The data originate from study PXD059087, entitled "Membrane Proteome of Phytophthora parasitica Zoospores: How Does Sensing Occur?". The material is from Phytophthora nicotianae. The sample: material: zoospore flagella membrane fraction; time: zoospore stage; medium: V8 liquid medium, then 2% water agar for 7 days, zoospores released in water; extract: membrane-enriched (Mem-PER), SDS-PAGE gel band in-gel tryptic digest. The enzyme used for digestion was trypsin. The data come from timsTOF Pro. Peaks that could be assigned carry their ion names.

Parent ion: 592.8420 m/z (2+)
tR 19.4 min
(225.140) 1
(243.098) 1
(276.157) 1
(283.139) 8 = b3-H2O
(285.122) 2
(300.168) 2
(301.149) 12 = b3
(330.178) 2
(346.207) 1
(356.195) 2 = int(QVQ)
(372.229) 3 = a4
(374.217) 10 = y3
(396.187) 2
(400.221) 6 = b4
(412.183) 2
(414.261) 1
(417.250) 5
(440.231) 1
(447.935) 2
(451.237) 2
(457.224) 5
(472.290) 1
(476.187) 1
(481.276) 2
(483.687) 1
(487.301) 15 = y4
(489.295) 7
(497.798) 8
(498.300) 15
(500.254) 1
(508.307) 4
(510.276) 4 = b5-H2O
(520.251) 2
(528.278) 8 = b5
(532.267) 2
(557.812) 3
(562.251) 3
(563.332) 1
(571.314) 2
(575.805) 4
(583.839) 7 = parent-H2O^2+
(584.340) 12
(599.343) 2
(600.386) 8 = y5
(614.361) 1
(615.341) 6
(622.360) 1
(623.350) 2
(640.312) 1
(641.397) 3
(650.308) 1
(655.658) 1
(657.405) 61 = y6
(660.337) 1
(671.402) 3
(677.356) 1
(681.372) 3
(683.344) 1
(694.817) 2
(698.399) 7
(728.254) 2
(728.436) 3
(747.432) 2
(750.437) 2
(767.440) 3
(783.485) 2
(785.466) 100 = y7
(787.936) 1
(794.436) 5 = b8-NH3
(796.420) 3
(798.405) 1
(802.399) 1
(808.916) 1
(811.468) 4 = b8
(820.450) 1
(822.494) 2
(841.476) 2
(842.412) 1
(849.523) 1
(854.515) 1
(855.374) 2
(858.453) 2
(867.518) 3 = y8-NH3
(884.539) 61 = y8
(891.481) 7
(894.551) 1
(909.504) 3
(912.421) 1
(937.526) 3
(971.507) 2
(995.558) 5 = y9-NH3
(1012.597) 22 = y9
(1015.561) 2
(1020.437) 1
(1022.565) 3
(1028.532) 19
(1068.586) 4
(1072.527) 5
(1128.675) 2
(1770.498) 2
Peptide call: ATQVQGLLAQR (confident, 99%)
Molecular formula: C50H89N17O16; Calculated mass: 1183.6673 Da; Precursor mass error: +1.8 ppm; Intensity explained: 60%; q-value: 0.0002; Order not shown by the fragments: A1-T2, A9-R11